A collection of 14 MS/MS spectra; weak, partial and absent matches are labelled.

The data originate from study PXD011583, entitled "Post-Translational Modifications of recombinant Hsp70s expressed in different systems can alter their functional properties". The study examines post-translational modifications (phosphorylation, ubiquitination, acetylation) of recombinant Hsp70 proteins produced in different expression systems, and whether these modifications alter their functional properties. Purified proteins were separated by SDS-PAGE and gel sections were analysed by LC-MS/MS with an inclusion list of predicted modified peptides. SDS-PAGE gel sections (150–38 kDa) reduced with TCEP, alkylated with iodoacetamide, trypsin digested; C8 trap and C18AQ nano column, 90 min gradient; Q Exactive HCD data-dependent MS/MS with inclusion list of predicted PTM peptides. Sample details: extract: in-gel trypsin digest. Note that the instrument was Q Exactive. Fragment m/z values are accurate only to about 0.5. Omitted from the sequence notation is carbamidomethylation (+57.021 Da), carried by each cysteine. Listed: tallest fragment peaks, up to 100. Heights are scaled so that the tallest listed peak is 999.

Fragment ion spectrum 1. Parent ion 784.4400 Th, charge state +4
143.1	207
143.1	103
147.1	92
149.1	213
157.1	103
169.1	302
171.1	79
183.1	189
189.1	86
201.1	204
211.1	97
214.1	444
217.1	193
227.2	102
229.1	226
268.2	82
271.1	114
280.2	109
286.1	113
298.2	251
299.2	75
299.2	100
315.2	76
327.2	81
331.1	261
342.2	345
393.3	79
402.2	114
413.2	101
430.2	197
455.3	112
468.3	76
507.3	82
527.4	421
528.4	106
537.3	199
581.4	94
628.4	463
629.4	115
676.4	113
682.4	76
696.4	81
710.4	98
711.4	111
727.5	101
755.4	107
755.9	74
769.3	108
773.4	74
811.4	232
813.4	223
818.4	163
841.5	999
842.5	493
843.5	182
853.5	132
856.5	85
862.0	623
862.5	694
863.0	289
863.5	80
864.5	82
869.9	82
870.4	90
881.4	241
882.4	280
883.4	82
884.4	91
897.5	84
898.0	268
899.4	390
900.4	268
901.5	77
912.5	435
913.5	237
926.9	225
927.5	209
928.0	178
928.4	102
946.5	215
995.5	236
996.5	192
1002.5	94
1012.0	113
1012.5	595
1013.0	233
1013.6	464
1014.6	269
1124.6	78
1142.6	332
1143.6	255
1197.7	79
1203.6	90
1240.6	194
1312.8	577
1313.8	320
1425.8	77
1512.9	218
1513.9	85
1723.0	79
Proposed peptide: unassigned
Observed mass: 3133.731 Da

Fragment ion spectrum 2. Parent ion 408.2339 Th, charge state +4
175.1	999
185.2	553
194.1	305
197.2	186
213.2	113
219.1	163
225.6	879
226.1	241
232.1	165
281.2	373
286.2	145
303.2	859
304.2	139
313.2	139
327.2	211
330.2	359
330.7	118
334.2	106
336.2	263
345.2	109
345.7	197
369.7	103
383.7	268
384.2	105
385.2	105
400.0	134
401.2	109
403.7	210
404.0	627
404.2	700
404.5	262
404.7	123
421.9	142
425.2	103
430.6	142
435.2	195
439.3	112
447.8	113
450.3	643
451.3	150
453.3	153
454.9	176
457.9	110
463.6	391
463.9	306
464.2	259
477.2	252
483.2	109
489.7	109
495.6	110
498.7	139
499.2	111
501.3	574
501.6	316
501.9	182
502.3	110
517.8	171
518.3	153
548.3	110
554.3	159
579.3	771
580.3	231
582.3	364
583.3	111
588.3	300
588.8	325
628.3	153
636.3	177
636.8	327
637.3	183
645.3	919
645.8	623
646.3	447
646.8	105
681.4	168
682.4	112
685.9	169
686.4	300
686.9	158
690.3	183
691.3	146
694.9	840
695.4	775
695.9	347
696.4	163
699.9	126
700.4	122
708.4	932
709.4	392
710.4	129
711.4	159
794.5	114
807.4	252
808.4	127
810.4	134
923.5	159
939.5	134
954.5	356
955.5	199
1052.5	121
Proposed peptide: no reliable match
Observed mass: 1628.906 Da

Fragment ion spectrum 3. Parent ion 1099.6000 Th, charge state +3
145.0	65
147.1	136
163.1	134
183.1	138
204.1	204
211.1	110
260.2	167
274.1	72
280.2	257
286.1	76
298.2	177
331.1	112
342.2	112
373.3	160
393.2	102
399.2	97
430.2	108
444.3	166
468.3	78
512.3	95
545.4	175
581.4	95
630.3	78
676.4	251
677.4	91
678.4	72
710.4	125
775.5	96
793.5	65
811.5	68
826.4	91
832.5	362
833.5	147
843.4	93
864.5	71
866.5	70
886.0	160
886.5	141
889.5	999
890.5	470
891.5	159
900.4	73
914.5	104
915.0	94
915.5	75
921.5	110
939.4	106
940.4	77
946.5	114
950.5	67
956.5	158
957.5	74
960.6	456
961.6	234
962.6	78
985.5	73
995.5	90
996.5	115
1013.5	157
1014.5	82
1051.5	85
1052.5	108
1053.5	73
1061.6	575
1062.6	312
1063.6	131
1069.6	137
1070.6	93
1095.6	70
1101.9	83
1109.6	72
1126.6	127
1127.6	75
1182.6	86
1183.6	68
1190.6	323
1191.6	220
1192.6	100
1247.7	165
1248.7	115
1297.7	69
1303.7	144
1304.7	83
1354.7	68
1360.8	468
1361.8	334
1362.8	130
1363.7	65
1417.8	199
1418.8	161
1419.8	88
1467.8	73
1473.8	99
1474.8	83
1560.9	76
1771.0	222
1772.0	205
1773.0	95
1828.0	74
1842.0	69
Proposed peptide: unidentified
Observed mass: 3295.778 Da

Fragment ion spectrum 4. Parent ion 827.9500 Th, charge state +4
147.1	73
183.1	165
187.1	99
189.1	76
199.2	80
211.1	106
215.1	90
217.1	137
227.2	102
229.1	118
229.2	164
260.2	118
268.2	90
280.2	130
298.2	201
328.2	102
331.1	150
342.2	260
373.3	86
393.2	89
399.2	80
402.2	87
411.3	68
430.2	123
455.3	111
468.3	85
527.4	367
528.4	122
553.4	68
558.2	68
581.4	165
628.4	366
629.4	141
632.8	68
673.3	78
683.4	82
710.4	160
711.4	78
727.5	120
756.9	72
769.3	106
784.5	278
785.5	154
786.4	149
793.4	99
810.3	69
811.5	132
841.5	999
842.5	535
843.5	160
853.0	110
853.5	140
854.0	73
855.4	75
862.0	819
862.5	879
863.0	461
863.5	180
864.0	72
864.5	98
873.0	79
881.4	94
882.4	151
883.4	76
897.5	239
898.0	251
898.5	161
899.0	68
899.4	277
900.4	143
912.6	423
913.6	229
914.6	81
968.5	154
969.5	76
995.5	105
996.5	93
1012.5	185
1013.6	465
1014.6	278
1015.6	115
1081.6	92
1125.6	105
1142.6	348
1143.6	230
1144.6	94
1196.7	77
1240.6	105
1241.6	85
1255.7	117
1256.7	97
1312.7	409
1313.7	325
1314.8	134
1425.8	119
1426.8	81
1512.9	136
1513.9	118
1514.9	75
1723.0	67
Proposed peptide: no confident match
Observed mass: 3307.771 Da

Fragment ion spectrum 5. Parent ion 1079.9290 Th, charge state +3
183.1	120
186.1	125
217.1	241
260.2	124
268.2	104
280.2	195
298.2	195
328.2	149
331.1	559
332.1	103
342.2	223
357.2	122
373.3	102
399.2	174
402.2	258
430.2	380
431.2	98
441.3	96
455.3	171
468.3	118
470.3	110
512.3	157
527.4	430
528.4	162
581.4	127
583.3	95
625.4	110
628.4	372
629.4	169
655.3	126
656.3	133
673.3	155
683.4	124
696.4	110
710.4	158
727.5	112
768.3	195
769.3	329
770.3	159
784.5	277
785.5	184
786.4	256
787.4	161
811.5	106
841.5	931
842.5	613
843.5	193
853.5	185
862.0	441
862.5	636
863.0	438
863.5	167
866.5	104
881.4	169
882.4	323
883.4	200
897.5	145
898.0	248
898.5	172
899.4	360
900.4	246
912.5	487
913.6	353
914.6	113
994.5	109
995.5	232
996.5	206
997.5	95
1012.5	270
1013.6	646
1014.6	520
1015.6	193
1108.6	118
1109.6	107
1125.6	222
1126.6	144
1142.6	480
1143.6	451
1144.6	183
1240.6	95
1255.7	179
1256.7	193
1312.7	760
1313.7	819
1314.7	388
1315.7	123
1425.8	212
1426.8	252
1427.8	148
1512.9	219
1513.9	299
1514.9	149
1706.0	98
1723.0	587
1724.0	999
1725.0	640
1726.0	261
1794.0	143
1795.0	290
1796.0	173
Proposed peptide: no peptide assigned
Observed mass: 3236.765 Da

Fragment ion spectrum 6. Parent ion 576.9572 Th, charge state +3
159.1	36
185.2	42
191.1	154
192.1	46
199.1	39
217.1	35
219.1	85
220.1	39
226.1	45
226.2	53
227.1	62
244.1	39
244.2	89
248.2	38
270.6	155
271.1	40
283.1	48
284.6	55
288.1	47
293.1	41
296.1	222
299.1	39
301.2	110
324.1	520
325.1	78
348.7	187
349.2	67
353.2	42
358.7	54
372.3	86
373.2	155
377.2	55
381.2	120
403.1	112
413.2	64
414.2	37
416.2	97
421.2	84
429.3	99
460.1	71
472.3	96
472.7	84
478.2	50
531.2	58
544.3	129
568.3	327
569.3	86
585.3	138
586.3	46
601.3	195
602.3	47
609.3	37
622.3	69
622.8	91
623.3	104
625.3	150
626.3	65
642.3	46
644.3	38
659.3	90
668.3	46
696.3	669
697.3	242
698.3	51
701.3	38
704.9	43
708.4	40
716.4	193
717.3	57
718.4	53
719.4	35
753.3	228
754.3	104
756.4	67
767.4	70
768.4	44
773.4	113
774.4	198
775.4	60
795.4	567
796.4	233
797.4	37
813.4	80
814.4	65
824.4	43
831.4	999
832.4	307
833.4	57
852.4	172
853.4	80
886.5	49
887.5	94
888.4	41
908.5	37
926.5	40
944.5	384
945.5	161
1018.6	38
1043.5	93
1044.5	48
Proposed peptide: unknown
Observed mass: 1727.850 Da

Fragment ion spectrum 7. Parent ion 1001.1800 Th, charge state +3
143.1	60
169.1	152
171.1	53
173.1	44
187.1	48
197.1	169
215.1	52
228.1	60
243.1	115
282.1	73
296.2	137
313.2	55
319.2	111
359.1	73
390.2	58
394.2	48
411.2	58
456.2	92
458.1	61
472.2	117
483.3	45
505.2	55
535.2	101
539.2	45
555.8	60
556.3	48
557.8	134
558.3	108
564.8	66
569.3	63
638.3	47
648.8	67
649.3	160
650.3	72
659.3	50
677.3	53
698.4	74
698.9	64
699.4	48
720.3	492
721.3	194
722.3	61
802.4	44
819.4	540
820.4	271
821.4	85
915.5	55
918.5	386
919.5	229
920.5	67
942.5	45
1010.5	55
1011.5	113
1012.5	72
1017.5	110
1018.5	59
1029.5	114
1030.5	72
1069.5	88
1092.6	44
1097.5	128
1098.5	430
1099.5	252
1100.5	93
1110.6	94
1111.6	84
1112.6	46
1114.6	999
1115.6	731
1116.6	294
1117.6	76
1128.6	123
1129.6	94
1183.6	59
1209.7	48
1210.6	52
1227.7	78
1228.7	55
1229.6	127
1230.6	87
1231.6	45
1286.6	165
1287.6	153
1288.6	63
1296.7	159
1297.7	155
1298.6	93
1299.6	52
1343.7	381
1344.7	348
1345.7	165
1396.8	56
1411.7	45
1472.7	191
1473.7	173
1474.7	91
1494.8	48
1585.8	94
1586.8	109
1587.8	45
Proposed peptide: LT[Phospho]IRNQLLT[Phospho]NNM[Oxidation]LPDGIFSLLIPAR as its M+2 isotope (prob. 0.98)
Cleavages seen: 6 of 24
Observed mass: 3000.518 Da (M+2 peak)
Interpreted peaks:
1343.7 → b11-H3PO4
1344.7 → b11-H3PO4 M+1
197.1 → b2-H3PO4
1296.7 → y22++
1097.5 → y19++
1229.6 → b10-H3PO4
1029.5 → y9
1011.5 → y9-H2O
558.3 → b9-H3PO4++
1110.6 → b19-H3PO4++
456.2 → y4
1069.5 → y10-NH3
1230.6 → b10-H3PO4 M+1
1012.5 → y9-H2O M+1
1030.5 → y9 M+1
569.3 → y5
228.1 → y2-H2O
411.2 → b7-H3PO4++
390.2 → b3-H2O
1411.7 → y13
802.4 → b13-H3PO4++

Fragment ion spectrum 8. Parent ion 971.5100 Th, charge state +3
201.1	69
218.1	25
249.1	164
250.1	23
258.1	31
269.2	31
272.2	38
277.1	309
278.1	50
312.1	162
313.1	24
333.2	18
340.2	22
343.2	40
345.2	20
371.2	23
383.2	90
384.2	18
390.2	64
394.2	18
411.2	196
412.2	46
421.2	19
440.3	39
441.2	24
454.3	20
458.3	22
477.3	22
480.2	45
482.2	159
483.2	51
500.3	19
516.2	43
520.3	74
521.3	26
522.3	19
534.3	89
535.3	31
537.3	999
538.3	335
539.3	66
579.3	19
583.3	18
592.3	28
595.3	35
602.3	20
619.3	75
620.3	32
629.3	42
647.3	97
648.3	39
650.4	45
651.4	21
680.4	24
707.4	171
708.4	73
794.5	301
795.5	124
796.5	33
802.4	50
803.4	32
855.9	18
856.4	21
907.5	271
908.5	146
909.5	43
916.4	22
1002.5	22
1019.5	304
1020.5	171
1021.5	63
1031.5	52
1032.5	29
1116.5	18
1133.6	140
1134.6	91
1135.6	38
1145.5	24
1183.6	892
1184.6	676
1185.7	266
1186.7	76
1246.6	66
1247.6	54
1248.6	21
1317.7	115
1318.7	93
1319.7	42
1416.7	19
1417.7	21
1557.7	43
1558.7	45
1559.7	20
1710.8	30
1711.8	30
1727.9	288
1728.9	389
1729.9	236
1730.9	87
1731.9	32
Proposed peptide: no confident match
Observed mass: 2911.508 Da

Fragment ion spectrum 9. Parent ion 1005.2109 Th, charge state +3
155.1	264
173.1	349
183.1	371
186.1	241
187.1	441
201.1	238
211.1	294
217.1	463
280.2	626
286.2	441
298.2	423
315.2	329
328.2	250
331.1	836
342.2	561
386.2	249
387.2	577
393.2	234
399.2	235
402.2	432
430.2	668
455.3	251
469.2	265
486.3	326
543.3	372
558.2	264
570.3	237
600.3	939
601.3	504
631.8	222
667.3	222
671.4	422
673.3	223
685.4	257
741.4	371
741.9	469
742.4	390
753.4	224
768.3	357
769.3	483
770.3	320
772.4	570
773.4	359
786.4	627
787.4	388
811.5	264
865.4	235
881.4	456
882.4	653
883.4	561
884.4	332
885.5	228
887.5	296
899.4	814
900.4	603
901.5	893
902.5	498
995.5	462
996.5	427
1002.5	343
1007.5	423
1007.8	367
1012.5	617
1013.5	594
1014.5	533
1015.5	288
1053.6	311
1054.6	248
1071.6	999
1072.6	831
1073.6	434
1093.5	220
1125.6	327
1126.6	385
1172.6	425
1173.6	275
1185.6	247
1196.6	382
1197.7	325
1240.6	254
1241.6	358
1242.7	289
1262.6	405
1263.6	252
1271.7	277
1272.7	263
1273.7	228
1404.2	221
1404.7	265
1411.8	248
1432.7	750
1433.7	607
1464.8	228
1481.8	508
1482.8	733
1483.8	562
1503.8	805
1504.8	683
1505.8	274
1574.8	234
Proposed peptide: unknown
Observed mass: 3012.611 Da

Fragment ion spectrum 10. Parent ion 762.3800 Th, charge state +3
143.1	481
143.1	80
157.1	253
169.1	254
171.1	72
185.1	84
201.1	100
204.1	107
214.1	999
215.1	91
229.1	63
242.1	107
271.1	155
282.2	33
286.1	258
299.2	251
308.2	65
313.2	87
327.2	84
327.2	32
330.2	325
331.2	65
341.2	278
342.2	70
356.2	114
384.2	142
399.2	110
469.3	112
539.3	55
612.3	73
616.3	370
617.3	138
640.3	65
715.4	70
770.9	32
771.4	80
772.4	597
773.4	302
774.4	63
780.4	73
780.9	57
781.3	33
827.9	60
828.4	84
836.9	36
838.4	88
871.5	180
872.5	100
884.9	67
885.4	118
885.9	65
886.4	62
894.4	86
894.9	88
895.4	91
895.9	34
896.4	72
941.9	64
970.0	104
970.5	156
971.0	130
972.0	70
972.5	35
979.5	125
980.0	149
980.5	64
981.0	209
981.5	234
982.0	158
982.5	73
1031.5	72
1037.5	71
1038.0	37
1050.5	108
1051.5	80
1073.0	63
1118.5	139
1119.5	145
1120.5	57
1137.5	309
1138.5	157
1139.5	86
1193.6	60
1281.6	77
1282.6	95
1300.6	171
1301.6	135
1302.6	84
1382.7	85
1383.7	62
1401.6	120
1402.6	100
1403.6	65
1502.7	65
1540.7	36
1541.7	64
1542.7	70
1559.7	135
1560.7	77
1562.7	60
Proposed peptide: not identified
Observed mass: 2284.118 Da

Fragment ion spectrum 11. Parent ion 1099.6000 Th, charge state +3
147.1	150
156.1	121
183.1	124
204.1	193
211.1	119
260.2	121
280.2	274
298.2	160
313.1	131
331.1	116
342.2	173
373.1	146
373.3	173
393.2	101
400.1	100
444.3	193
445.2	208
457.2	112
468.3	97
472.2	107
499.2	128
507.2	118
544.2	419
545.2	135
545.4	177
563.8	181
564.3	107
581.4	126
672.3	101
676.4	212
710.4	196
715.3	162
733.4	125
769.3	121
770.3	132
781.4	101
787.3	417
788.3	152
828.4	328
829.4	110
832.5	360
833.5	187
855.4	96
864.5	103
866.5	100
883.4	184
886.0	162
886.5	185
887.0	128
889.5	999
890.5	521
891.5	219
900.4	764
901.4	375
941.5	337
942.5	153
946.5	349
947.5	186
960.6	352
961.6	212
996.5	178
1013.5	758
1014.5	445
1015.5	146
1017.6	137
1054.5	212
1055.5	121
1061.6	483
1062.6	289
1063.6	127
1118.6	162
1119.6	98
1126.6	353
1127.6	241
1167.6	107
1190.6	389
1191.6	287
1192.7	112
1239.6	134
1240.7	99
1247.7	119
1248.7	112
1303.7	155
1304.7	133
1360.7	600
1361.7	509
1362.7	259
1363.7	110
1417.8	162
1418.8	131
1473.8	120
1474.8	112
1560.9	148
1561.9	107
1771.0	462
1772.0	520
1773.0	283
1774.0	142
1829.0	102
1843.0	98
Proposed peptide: no peptide assigned
Observed mass: 3295.778 Da

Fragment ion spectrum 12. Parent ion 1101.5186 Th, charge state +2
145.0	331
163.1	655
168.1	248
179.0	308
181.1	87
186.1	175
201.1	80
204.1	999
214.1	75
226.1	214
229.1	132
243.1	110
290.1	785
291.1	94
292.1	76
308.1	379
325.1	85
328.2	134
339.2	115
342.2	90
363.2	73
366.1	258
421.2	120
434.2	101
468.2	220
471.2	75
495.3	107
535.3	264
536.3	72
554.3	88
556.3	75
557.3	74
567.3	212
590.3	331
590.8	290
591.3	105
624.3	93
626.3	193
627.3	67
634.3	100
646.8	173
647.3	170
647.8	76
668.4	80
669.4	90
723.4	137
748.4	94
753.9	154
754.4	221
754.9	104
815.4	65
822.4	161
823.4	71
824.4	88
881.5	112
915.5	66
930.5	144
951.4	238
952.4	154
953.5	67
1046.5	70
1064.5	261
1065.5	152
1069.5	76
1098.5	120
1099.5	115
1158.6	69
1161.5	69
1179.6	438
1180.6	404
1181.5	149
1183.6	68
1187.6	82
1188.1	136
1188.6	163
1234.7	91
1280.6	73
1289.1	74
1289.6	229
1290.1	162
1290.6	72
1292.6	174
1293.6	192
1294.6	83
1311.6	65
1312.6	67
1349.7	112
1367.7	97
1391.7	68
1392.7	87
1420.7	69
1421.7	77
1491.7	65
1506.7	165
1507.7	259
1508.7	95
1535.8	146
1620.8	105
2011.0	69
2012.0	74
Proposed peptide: none found
Observed mass: 2201.023 Da

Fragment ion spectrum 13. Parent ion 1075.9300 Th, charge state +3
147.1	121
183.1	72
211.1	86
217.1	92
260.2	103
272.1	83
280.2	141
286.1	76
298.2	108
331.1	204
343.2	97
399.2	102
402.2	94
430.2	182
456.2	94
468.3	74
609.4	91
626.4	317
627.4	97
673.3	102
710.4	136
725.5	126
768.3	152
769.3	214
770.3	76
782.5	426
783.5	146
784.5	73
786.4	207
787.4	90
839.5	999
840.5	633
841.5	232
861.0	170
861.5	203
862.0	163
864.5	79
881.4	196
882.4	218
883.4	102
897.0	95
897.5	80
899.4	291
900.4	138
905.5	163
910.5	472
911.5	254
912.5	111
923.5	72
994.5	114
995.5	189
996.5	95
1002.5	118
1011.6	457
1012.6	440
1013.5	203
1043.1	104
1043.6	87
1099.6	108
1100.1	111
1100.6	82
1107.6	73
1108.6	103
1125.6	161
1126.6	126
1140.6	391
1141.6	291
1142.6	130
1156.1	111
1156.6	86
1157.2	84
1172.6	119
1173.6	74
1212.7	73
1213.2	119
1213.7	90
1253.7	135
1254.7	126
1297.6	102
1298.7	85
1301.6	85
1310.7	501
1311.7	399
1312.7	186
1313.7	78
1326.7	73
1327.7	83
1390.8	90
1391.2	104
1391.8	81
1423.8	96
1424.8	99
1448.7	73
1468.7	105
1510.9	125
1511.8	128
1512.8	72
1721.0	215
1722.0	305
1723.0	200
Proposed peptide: no peptide assigned
Observed mass: 3224.768 Da

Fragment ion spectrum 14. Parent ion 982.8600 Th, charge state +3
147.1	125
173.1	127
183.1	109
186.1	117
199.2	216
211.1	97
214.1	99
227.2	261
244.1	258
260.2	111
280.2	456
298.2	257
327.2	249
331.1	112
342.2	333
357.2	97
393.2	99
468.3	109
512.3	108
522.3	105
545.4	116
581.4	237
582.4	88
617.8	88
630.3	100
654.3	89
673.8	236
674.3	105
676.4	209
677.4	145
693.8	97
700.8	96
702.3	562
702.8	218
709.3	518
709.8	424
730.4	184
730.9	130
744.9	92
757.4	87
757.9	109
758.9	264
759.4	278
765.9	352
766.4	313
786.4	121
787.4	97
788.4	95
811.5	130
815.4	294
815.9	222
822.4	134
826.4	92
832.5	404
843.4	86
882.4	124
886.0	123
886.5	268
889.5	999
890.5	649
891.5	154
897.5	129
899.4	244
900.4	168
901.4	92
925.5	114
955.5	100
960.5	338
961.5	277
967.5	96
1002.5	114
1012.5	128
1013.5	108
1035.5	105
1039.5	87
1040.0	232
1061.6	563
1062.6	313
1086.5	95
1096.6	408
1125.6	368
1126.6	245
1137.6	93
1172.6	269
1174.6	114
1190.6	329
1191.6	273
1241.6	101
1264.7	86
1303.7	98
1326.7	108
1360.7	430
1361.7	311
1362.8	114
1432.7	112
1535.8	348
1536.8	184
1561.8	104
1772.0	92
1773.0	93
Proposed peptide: unidentified
Observed mass: 2945.558 Da